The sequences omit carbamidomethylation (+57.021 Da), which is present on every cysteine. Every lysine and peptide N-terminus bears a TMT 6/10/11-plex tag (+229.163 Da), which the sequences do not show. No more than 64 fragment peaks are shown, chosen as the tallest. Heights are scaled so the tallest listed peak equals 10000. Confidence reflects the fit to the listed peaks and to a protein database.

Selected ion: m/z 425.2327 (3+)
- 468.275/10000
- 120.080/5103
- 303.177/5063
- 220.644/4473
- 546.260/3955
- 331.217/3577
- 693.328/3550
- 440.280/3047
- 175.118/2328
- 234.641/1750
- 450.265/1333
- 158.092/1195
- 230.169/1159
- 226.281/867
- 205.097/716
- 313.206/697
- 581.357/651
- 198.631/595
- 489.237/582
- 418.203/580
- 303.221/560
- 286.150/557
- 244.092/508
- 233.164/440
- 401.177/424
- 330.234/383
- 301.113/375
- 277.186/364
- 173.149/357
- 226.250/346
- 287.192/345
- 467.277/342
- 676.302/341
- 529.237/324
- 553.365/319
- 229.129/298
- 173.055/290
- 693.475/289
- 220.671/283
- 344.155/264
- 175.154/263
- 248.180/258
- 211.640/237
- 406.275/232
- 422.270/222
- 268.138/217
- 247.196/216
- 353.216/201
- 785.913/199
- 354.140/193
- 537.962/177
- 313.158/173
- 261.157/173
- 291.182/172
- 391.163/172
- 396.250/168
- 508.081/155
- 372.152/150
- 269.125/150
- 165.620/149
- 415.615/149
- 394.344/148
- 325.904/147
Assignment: THIFGADGAR (confidence 0.99)
Monoisotopic mass: 1272.6778 Da | Precursor error: -1.2 ppm | Backbone bonds with an ion: 8 of 9 | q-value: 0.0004 | Protein: Iron-sulfur cluster transfer protein NUBPL (NUBPL, Q8TB37) | Position in protein: 251-260 | Observed mass: 1272.676 Da | Residues whose order the peaks leave open: G8-A9
Interpreted peaks: 175.118: y(1), 303.177: y(3), 418.203: y(4), 489.237: y(5), 546.260: y(6), 693.328: y(7), 331.217: b(1), 468.275: b(2), 234.641: b(2)++, 581.357: b(3), 291.182: b(3)++, 158.092: y(1)-NH3, 229.129: y(2)-NH3, 286.150: y(3)-NH3, 401.177: y(4)-NH3, 529.237: y(6)-NH3, 676.302: y(7)-NH3, 450.265: b(2)-H2O, 303.221: a(1), 440.280: a(2), 553.365: a(3), 173.055: int. DG, 205.097: int. FG, 233.164: int. IF-CO, 244.092: int. GAD, 261.157: int. IF, 301.113: int. GADG, 120.080: Imm-F, 230.169: intact tag

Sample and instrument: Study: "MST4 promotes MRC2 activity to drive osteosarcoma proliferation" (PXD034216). Sampled organism(s): Homo sapiens. Sample details: strain: SaOS-2; material: osteosarcoma cells; tmt mix: MST4 overexpression and empty vector control, three replicates each. The digest was prepared with trypsin. Acquisition details: instrument Orbitrap Fusion, fragmentation HCD.